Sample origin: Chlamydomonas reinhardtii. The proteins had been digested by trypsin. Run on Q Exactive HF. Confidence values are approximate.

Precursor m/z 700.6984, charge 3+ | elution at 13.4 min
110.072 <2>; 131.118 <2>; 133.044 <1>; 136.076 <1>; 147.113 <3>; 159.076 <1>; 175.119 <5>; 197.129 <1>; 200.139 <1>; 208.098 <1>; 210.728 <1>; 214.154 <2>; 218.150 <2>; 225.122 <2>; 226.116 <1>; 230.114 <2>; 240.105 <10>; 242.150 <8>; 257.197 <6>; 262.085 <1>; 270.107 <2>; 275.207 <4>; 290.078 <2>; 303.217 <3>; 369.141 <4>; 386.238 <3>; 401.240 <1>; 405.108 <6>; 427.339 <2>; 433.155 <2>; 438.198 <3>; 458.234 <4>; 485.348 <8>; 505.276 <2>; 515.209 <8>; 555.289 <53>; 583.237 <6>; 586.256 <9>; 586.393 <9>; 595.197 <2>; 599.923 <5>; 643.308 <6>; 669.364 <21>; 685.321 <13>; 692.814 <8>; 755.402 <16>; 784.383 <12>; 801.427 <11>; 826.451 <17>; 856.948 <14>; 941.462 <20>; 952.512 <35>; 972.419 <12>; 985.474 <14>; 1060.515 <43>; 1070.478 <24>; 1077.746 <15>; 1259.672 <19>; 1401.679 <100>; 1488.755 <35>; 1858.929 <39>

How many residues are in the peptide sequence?
19 residues long.

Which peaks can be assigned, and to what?
y1 147.113
y2 275.207
y4 485.348
y5 586.393
y9 1060.515
y14 1488.755
y15 2+ 801.427
y17 1858.929
b2 242.150
y2-H2O 257.197
y16-NH3 2+ 856.948
y18-NH3 2+ 985.474
b2-NH3 225.122
a2 214.154
int. SAA 230.114

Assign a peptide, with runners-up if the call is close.
#1 IQEQISAAAKEDDDTPLKK	99%